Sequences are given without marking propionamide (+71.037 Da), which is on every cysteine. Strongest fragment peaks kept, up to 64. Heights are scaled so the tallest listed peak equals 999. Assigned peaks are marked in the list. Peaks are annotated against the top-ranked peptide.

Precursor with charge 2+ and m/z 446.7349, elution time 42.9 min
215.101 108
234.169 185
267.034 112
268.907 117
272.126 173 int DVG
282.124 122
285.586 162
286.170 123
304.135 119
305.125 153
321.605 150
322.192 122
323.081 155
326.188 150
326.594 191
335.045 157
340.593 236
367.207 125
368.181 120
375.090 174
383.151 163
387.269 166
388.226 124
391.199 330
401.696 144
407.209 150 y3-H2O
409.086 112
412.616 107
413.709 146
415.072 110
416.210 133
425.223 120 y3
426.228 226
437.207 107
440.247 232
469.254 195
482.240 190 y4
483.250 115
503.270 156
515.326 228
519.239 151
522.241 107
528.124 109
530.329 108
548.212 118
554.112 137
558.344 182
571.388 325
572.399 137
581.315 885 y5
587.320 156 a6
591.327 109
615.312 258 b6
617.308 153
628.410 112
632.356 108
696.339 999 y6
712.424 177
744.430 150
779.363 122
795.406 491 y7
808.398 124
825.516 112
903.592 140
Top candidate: PVDVGFMK (0.99)
PTMs: none | Calculated mass: 891.4524 Da | Intensity explained: 29% | Bond coverage: 6 of 7 | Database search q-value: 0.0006 | Source protein: Septin-5 (SEPTIN5, Q99719) | Organism: Homo sapiens | Measured neutral mass: 891.455 Da | Residues whose order the peaks leave open: M7-K8

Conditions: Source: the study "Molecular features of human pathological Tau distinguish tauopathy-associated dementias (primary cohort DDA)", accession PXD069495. Source species: Homo sapiens. Recorded for this sample: material: cerebral cortex; clinical group: chronic traumatic encephalopathy; extract: sarkosyl-insoluble fraction. Digestion: trypsin. Analysis was carried out on timsTOF Pro.